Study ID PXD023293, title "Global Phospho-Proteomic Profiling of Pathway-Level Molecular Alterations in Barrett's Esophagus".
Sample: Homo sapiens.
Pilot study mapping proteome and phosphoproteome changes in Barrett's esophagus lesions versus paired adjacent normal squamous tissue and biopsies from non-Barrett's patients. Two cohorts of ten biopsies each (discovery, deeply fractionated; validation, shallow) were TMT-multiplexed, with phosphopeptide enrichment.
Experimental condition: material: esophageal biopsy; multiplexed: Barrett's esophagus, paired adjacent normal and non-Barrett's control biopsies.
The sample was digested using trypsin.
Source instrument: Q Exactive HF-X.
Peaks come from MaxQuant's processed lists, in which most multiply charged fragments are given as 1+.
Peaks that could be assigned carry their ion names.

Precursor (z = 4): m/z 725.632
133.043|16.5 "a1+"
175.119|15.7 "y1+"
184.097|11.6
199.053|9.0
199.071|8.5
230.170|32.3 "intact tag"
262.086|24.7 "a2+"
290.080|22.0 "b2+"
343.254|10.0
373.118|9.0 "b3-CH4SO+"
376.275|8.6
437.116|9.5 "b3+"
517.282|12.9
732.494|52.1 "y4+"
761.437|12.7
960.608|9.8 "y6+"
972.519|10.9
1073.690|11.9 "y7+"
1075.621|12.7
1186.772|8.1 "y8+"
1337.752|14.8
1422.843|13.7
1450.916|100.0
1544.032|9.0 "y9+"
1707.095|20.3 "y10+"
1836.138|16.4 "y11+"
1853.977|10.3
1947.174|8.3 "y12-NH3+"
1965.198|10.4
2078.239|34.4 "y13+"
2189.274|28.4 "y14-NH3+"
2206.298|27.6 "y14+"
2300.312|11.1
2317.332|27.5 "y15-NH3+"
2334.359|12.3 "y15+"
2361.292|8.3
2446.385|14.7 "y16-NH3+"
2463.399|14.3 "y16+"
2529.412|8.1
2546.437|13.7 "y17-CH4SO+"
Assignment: C(+57.02)EM(+15.99)EQQNQEYK(+229.16)ILLDVK(+229.16)TR
Reliability: 0.99
Other contenders: none in contention
PTMs: carbamidomethylation on C1, oxidation on M3, a TMT 6/10/11-plex tag on K11 and a TMT 6/10/11-plex tag on K17 | Calculated monoisotopic mass: 2898.4985 Da | Matched intensity: 62% | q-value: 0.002